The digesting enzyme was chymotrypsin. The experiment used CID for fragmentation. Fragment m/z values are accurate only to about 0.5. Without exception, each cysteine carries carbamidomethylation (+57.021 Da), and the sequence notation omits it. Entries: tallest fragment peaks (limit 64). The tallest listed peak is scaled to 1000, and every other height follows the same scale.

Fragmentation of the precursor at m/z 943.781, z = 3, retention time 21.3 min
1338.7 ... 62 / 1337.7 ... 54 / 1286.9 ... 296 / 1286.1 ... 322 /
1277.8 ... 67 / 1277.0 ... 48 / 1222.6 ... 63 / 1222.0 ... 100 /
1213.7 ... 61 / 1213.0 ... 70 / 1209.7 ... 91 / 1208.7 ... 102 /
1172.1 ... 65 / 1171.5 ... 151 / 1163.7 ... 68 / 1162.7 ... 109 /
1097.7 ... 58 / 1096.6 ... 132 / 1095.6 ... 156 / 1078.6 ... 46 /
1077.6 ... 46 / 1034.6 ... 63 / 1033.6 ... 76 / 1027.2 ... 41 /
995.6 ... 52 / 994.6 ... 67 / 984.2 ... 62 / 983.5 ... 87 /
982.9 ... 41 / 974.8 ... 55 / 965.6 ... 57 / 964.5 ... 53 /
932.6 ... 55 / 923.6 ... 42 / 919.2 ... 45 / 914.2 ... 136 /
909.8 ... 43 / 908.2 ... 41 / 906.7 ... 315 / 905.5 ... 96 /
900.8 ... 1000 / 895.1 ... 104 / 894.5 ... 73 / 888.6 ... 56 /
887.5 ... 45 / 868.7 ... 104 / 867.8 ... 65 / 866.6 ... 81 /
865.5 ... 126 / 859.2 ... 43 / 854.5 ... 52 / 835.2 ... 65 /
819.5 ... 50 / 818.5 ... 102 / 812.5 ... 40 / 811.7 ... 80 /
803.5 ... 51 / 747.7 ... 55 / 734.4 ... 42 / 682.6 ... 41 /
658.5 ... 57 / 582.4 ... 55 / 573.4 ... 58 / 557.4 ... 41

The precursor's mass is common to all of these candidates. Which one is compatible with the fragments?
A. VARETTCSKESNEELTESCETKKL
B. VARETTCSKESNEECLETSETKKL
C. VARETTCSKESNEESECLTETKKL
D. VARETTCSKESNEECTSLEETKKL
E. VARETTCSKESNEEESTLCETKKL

Option A.

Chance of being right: 99%
Peak labels:
865.5  y7+
994.6  y8+
1095.6  y9+
1208.7  y10+
1337.7  y11+
557.4  b5+
658.5  b6+
818.5  b7+
905.5  b8+
1033.6  b9+
1162.7  b10+
682.6  b12++
811.7  b14++
1171.5  b20++
1222.0  b21++
819.5  b7+ isotope
866.6  y7+ isotope
995.6  y8+ isotope
1034.6  b9+ isotope
1096.6  y9+ isotope
1163.7  b10+ isotope
1209.7  y10+ isotope